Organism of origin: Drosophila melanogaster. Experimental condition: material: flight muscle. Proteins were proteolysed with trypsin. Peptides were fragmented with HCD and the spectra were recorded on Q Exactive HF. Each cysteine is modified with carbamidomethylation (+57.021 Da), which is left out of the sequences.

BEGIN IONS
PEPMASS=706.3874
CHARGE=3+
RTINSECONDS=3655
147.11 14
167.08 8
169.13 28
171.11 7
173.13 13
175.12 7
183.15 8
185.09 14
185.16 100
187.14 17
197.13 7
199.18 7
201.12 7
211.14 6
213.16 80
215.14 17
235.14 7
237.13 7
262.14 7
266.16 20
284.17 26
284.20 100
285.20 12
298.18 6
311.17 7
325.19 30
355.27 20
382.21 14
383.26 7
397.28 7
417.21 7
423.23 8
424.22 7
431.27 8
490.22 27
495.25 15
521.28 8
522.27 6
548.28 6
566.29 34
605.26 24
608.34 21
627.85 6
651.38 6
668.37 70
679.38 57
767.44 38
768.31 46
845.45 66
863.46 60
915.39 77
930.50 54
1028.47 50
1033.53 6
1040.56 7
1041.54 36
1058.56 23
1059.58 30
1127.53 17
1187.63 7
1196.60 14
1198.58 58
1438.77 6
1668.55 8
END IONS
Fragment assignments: {"y6+": 668.37, "b10-H2O+": 845.45, "b10+": 863.46, "b8+": 679.38, "y8+": 930.50, "y7+": 767.44, "y9-NH3+": 1041.54, "b12+": 1059.58, "int. PVQ": 325.19, "y2+": 284.17, "y9+": 1058.56, "b7+": 608.34, "y2-H2O+": 266.16, "int. PSPAAA": 495.25, "int. PAAAA": 382.21, "y1+": 147.11, "a2+": 183.15, "y9-NH3++": 521.28, "int. PAAA": 311.17, "int. PSPAA": 424.22, "b13+": 1187.63, "y9-H2O+": 1040.56, "b2+": 211.14, "b3+": 298.18, "y11++": 627.85, "a8+": 651.38, "y13+": 1438.77}
Matches:
* IPSPAAAAPSPVQYVGEVVHK: 99%
Modifications: none; Theoretical neutral mass: 2116.1317 Da; Intensity explained: 43%; Bond coverage: 11 of 20; From protein: Copper transport protein (Ctr1A, M9NE97); Measured neutral mass: 2116.140 Da